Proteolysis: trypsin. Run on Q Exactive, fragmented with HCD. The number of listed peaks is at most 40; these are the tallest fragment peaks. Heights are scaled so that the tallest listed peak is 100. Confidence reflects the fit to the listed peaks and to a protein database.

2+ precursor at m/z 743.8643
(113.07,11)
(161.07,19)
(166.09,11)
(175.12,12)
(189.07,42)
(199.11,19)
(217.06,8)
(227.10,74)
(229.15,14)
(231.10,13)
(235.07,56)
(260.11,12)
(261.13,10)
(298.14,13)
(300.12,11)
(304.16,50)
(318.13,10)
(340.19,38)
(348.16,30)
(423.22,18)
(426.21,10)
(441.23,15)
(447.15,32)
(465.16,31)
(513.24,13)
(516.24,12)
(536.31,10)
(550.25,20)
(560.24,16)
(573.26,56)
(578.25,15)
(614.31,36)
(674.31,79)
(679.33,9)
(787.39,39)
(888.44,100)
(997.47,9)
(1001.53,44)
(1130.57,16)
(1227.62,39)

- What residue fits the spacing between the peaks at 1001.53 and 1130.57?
  With a residue mass of 129.04, glutamate (E) matches the gap of 129.04.

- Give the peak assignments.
  161.07 (a2), 175.12 (y1), 189.07 (b2), 199.11 (int(PE-CO)), 227.10 (int(PE)), 260.11 (b3), 298.14 (int(APE)), 304.16 (y2), 340.19 (int(PEI)), 441.23 (int(PEIT)), 516.24 (y4), 573.26 (y5), 614.31 (y11^2+), 674.31 (y6), 787.39 (y7), 888.44 (y8), 1001.53 (y9), 1130.57 (y10), 1227.62 (y11)

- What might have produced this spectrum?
  1. GMAPEITITGPDER	very high

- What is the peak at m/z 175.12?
  It is y1 at m/z 175.12: the last residue (R), charge 1+.

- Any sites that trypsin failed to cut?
  Count: 0.

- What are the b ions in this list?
  b2 and b3.

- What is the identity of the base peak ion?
  Identity of m/z 888.44: y8 - the last 8 residues (TITGPDER), charge 1+.